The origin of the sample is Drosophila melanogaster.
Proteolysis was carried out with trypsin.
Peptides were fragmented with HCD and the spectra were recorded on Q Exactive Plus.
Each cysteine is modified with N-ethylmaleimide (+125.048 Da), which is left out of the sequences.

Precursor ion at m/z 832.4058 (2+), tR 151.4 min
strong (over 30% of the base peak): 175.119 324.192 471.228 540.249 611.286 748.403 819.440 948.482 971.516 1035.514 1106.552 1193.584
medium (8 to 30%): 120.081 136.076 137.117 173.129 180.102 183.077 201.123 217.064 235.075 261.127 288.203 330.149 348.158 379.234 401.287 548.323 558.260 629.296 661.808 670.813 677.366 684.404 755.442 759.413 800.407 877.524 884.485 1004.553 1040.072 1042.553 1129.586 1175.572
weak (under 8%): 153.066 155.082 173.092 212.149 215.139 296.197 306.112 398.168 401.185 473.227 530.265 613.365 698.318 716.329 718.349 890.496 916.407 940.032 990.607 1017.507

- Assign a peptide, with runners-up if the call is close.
  - (pyro)-QVLM(ox)SASEAAEM(ox)ILR, 0.99

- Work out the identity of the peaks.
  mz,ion
175.119,y1
288.203,y2
401.287,y3
548.323,y4
677.366,y5
748.403,y6
819.440,y7
948.482,y8
1035.514,y9
1106.552,y10
1193.584,y11
670.813,y12 2+
324.192,b3
471.228,b4
558.260,b5
629.296,b6
716.329,b7
916.407,b9
613.365,y5-CH4SO
684.404,y6-CH4SO
755.442,y7-CH4SO
884.485,y8-CH4SO
971.516,y9-CH4SO
1017.507,y9-H2O
1042.553,y10-CH4SO
1129.586,y11-CH4SO
1175.572,y11-H2O
661.808,y12-H2O 2+
718.349,y13-H2O 2+
540.249,b5-H2O
611.286,b6-H2O
698.318,b7-H2O
296.197,a3
530.265,a5
800.407,parent-CH4SO 2+
217.064,int M(ox)S-H2O
235.075,int M(ox)S
261.127,int LM(ox)
306.112,int M(ox)SA
330.149,int LM(ox)S-H2O
348.158,int LM(ox)S

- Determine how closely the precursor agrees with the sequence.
  The deviation from the calculated m/z of 832.4051 is +0.8 ppm.

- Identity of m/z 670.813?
  The signal at m/z 670.813 is annotated y12 2+: the last 12 residues (MSASEAAEMILR), charge 2+.

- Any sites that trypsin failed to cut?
  None.

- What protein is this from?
  T-complex protein 1 subunit beta (CCT2, Q9W392), residues 502 to 516.